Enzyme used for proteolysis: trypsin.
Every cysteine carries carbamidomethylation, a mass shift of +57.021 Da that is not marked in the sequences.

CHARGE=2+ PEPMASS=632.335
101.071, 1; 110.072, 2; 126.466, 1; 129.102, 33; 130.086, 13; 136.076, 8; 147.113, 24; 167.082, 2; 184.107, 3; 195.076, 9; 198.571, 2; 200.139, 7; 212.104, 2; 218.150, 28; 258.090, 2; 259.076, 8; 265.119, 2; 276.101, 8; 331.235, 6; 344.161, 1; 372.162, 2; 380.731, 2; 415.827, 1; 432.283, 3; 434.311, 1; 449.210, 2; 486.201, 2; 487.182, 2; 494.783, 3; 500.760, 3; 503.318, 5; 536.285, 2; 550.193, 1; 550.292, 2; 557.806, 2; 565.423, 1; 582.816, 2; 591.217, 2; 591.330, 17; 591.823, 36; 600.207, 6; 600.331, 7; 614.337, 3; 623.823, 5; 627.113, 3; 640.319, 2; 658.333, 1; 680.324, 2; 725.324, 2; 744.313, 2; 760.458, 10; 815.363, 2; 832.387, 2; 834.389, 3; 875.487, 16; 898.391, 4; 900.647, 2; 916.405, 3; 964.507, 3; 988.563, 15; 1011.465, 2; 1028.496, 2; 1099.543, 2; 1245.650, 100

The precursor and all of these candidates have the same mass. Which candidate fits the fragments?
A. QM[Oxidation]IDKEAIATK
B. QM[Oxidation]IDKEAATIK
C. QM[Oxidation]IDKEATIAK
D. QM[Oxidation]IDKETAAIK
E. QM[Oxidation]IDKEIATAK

Candidate C.

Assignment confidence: 0.99
Assigned peaks: 129.10 = y1-H2O | 218.15 = y2 | 147.11 = y1 | 875.49 = y8 | 988.56 = y9 | 130.09 = y1-NH3 | 760.46 = y7 | 259.08 = b2-NH3 | 276.10 = b2 | 200.14 = y2-H2O | 600.33 = prec-CH4SO^2 | 331.24 = y3 | 503.32 = y5 | 623.82 = prec-NH3^2 | 916.41 = b8-NH3 | 432.28 = y4 | 494.78 = y9^2 | 486.20 = b4-H2O | 1028.50 = b9-H2O | 815.36 = b7-NH3 | 372.16 = b3-NH3 | 212.10 = b2-CH4SO | 1099.54 = b10-H2O | 832.39 = b7 | 258.09 = b2-H2O | 487.18 = b4-NH3 | 380.73 = y7^2 | 101.07 = a1